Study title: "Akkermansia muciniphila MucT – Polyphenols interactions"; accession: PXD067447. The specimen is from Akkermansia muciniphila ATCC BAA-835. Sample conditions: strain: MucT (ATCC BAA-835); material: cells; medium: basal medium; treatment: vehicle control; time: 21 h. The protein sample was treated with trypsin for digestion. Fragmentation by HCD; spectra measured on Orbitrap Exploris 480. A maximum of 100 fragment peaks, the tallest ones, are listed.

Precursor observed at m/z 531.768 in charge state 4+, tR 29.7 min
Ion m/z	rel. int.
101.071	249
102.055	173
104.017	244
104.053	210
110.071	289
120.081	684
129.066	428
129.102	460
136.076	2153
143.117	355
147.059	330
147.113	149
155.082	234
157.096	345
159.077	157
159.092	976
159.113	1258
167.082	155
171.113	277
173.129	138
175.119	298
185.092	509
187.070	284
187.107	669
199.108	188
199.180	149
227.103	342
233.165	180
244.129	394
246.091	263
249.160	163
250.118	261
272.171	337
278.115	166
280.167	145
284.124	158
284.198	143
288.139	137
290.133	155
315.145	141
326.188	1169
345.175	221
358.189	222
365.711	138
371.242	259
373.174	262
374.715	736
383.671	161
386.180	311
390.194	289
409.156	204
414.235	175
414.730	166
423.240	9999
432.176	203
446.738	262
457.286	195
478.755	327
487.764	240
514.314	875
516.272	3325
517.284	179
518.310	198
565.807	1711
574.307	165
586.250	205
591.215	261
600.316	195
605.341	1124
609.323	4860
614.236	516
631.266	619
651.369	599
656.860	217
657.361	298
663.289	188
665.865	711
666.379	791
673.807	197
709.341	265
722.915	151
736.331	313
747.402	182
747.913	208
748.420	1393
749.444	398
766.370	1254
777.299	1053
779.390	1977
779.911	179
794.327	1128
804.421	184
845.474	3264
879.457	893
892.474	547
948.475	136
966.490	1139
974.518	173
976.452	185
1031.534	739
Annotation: y1 = 175.119, y2 = 272.171, y4 = 457.286, y5 = 514.314, y6 = 651.369, y6(2+) = 326.188, y7 = 748.420, y7(2+) = 374.715, y8 = 845.474, y8(2+) = 423.240, y9 = 974.518, y9(2+) = 487.764, y10 = 1031.534, y10(2+) = 516.272, y11(2+) = 565.807, y12(2+) = 609.323, y13(2+) = 665.865, y14(2+) = 747.402, y15(2+) = 804.421, b2 = 129.066, b4 = 386.180, b6 = 631.266, b7 = 794.327, y8-17(2+) = 414.730, y9-18(2+) = 478.755, y12-18(2+) = 600.316, y13-18(2+) = 656.860, b6-17 = 614.236, b7-17 = 777.299, a2 = 101.071, a4 = 358.189, internal-VG-28 = 129.102, internal-VG = 157.096, internal-GE-28 = 159.077, internal-SV-28 = 159.113, internal-GE = 187.070, internal-SV = 187.107, internal-EP-28 = 199.108, internal-EP = 227.103, internal-SVG = 244.129, internal-MN = 246.091, internal-NY-28 = 250.118, internal-NY = 278.115, internal-GEP = 284.124, internal-GAW = 315.145, internal-SVGE = 373.174, internal-MNY = 409.156, internal-PPHGGK = 574.307, E immonium = 102.055, M immonium = 104.053, H immonium = 110.071, Y immonium = 136.076, W immonium = 159.092, y13-18(2+)+i = 657.361
Peptide: AGAWMNYLSVGEPPHGGKPR - firm
Mods: none
Elemental formula: C95H142N28O26S
Intensity explained: 74%
From protein: oligopeptidase A (Amuc_2167, B2UPU6)
Protein's organism: Akkermansia muciniphila
Measured neutral mass: 2123.043 Da